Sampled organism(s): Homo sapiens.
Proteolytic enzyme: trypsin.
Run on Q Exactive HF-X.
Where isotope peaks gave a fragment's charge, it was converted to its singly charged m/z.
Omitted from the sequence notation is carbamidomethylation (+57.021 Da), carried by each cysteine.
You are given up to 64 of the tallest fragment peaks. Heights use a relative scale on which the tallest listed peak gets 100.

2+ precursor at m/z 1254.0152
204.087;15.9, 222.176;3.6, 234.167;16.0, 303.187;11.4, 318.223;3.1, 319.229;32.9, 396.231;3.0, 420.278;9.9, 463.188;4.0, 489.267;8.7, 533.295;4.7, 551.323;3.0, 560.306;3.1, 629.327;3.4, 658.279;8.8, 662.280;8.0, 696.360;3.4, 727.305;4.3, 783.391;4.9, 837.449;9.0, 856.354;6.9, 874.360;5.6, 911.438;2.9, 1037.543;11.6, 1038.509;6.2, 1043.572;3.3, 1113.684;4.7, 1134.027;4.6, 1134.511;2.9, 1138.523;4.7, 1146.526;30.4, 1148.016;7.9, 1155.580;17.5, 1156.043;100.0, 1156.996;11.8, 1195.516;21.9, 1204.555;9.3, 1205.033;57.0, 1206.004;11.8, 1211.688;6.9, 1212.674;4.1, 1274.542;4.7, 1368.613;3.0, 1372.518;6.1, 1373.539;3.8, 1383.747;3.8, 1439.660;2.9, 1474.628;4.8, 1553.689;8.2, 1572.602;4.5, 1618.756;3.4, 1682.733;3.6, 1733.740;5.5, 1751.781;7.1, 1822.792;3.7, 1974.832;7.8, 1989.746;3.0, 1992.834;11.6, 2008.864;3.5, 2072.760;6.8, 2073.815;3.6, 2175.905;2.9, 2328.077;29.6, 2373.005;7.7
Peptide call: R(+6)AS(ph)WAS(ph)ENGETDAEGTQMTPAK(+4) (prob. 95%)
Elemental formula: C89[13C]6H147[2H]4N29O44P2S | Share of listed intensity explained: 37% | Bond coverage: 11 of 21 | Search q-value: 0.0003 | Neutral mass: 2506.016 Da
Peaks accounted for: 1205.033: p-98^2, 319.229: y3, 234.167: b2, 1037.543: y10, 303.187: b3-98, 420.278: y4, 837.449: y8, 658.279: b5, 489.267: b4-98, 1553.689: y15, 1751.781: y17-98, 856.354: b7-98, 1372.518: b12-98, 533.295: y5-18, 1572.602: b14-98, 727.305: b6-98, 1822.792: y18-98, 222.176: y2, 1682.733: y16, 2008.864: y19-98, 560.306: b5-98, 551.323: y5, 1989.746: b18-98, 1439.660: y14, 2175.905: y20-98